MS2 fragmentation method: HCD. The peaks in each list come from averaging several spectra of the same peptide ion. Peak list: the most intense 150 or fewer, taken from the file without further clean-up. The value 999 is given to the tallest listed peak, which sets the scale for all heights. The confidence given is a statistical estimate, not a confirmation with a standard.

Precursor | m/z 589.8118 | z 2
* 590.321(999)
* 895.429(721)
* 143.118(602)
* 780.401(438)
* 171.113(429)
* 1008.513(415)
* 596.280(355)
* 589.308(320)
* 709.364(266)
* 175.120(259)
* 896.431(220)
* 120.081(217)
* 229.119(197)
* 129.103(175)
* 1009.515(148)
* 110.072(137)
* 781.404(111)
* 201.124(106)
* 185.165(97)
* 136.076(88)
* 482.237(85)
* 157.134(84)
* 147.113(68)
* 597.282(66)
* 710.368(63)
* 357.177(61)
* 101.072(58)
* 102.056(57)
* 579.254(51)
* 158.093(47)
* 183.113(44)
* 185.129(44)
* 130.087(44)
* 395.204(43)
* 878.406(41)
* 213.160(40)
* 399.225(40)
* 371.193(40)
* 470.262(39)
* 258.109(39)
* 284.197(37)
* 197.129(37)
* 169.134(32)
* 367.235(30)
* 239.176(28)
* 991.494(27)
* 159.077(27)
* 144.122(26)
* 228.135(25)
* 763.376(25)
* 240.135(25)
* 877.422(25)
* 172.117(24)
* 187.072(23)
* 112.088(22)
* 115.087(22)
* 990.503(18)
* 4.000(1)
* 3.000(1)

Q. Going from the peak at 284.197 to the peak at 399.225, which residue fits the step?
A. A difference of 115.028 is observed; it matches aspartate (D), residue mass 115.027.

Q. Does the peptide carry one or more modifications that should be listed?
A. Modifications to report: none.

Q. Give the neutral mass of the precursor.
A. 1177.609 Da, calculated as (m/z − 1.00728) × 2.

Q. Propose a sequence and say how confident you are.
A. AVIDAINSGYR (99%)

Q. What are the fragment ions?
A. 112.088 R-NH3 immonium, 136.076 Y immonium, 143.118 a2, 144.122 a2 isotope, 157.134 internal AI-CO, 158.093 y1-NH3, 159.077 internal DA-CO, 171.113 b2, 172.117 b2 isotope, 175.120 y1, 185.129 internal AI, 185.165 internal VI-CO, 187.072 internal DA, 201.124 internal ID-CO, 213.160 internal VI, 228.135 internal IN, 229.119 internal ID, 284.197 b3, 395.204 y3, 399.225 b4, 470.262 b5, 482.237 y4, 579.254 y5-NH3, 596.280 y5, 597.282 y5 isotope, 709.364 y6, 710.368 y6 isotope, 763.376 y7-NH3, 780.401 y7, 781.404 y7 isotope, 877.422 y8-H2O, 878.406 y8-NH3, 895.429 y8, 896.431 y8 isotope, 990.503 y9-H2O, 991.494 y9-NH3, 1008.513 y9, 1009.515 y9 isotope